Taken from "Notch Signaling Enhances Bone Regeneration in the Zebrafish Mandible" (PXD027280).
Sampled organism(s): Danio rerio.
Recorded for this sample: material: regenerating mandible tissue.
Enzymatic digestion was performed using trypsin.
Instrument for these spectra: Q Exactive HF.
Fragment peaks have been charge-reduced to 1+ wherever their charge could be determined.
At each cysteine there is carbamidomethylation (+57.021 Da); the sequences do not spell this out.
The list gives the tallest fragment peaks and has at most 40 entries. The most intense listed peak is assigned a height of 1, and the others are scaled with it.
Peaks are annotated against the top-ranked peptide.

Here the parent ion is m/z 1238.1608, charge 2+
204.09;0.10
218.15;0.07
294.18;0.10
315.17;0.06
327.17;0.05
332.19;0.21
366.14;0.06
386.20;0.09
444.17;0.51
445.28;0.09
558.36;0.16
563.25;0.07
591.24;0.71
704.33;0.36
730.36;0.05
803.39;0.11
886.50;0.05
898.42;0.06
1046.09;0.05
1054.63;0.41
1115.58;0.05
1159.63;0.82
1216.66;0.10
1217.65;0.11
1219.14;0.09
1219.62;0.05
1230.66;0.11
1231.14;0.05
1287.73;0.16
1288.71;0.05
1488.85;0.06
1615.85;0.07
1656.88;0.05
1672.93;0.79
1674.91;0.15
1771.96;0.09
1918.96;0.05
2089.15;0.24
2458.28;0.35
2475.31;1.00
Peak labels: 218.15 = y2 +AK | 332.19 = y3 +N | 445.28 = y4 +I | 558.36 = y5 +I | 1159.63 = y10 | 1287.73 = y11 +K | 1672.93 = y16 | 886.50 = y17 2+ +V | 2089.15 = y20 +GFL | 444.17 = b4 | 591.24 = b5 +F | 704.33 = b6 +L | 803.39 = b7 +V | 315.17 = y3-NH3 | 563.25 = a5 | 2475.31 = precursor
Sequence: [Carbamyl]-DLDGFLVGGASLKPEFIDIINAK, fairly confident, 90%
Chemical formula: C113H179N27O35
Calculated mass: 2474.3057 Da
Protein: Triosephosphate isomerase B (tpi1b, Q90XG0)
Taxon: Danio rerio
Neutral mass: 2474.307 Da